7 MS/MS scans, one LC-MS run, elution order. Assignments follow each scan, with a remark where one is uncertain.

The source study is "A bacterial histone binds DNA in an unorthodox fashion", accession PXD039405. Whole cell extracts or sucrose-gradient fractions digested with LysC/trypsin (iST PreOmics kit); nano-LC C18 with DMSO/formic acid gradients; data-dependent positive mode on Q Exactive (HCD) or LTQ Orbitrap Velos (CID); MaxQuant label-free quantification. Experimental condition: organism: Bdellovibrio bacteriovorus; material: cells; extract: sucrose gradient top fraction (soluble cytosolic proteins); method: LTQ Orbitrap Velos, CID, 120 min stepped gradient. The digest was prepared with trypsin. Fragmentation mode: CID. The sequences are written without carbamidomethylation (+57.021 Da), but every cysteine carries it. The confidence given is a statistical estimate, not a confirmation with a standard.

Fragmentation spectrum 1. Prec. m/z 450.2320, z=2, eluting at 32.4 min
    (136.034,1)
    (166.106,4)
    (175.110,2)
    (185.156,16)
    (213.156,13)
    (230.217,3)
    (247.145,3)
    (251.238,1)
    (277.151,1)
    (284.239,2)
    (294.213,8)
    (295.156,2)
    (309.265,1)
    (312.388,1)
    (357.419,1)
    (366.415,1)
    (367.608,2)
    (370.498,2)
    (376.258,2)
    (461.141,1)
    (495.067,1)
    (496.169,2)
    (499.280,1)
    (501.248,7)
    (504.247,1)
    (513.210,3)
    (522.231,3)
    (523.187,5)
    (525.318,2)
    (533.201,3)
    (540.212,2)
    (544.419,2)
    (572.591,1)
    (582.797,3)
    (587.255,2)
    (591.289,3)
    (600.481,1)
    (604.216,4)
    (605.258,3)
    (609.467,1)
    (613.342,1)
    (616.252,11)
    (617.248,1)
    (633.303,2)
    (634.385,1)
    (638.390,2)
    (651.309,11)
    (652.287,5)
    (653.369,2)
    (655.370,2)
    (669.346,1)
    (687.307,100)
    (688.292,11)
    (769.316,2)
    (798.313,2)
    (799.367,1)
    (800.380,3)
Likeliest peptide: VIADNPDR (98%)
Labelled peaks:
687.307  y6
185.156  a2
213.156  b2
616.252  y5
501.248  y4
800.380  y7
175.110  y1
617.248  y5 M+1

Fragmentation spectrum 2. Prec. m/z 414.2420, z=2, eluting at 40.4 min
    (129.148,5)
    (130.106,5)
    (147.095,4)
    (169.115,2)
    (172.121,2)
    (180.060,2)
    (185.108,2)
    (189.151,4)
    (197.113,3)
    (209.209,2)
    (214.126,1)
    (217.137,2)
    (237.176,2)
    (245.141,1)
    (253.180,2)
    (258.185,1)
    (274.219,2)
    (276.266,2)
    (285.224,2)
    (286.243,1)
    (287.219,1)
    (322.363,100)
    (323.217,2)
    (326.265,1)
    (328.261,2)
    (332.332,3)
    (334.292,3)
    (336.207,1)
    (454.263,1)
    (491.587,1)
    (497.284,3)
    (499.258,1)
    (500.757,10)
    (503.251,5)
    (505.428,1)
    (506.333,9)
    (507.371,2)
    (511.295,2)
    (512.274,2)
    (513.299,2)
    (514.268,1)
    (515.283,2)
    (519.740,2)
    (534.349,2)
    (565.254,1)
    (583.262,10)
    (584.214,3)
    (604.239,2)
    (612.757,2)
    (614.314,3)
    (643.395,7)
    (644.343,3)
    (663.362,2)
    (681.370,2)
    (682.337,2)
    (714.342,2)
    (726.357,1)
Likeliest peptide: SPHVIFK (90%)
Labelled peaks:
506.333  y4
643.395  y5
681.370  b6
663.362  b6-H2O

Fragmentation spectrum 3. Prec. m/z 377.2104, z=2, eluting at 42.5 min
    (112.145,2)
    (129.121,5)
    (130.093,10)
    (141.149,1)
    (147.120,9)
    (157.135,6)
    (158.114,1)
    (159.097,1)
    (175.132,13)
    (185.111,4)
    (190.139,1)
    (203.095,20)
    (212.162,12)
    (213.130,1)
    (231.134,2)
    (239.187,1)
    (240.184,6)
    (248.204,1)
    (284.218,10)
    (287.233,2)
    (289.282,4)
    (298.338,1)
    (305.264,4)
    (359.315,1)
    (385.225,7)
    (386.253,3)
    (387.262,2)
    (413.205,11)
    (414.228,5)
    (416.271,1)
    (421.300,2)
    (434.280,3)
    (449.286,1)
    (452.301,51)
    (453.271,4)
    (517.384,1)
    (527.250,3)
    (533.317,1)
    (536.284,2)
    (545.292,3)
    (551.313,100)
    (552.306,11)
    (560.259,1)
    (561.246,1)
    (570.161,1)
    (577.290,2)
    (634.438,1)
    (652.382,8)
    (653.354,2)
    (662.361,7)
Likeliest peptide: TTVFGTK (90%)
Labelled peaks:
551.313  y5
203.095  b2
652.382  y6
231.134  y2-NH3
533.317  y5-H2O

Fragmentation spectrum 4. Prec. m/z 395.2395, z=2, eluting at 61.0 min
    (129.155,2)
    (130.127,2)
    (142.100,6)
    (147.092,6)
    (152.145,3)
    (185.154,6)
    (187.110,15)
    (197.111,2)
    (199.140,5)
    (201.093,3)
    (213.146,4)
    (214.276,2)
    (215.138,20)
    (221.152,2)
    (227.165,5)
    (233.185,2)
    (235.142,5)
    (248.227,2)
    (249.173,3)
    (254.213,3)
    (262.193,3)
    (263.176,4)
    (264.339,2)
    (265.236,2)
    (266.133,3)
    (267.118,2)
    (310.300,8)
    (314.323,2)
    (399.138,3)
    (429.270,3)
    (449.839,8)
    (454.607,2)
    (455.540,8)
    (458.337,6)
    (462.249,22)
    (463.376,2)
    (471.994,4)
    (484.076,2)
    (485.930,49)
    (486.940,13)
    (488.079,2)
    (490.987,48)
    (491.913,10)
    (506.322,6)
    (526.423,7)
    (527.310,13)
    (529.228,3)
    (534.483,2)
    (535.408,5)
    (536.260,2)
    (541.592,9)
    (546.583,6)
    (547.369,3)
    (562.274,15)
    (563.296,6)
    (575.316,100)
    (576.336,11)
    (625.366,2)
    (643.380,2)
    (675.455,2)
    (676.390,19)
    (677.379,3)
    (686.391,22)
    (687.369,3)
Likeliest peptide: LTITVDK (90%)
Labelled peaks:
462.249  y4
215.138  b2
676.390  y6
429.270  b4
625.366  b6-H2O
643.380  b6

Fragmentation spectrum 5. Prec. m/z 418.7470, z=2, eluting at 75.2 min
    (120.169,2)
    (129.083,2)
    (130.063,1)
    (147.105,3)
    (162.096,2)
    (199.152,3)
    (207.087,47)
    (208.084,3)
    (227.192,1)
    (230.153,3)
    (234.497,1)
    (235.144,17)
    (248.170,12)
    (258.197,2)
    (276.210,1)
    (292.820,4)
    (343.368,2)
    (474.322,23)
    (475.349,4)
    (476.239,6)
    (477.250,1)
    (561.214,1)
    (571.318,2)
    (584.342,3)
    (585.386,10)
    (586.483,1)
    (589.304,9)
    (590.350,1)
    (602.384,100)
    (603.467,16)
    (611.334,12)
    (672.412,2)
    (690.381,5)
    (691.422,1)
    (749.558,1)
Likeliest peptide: SFQILTK (99%)
Labelled peaks:
602.384  y5
474.322  y4
248.170  y2
476.239  b4
690.381  b6
230.153  y2-H2O
571.318  b5-H2O
477.250  b4 M+1

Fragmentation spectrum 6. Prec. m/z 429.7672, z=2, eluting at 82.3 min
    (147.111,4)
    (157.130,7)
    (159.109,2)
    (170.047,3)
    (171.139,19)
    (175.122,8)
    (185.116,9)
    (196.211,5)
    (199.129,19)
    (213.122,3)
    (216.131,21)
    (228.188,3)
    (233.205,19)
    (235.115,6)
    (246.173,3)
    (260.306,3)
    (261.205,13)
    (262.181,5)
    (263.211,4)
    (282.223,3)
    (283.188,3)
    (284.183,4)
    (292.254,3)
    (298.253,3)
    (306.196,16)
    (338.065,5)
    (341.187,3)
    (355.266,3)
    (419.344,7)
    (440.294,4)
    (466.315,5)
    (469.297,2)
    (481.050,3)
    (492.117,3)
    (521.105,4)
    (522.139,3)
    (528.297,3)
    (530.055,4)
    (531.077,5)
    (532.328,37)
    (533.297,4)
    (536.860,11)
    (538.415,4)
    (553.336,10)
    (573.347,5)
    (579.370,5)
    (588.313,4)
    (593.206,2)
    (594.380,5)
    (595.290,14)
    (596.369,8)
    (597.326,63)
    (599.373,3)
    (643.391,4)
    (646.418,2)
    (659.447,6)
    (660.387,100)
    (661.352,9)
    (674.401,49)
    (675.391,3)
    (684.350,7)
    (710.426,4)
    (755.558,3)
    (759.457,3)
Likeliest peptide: VVQLLMR (90%)
Labelled peaks:
660.387  y5
532.328  y4
175.122  y1
440.294  b4
759.457  y6

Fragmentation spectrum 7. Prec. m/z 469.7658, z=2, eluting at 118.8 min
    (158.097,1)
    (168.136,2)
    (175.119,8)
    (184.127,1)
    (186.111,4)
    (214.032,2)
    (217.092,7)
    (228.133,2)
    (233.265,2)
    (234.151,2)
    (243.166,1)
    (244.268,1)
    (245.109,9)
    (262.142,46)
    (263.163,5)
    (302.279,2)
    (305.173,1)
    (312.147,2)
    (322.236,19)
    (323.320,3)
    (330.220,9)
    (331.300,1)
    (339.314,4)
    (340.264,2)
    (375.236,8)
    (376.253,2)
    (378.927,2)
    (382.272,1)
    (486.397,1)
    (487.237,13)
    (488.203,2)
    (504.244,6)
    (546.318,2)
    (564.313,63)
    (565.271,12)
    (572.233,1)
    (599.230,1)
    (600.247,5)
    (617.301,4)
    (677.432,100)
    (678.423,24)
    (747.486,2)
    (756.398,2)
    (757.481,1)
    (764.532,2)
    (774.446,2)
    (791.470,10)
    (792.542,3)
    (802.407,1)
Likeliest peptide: unassigned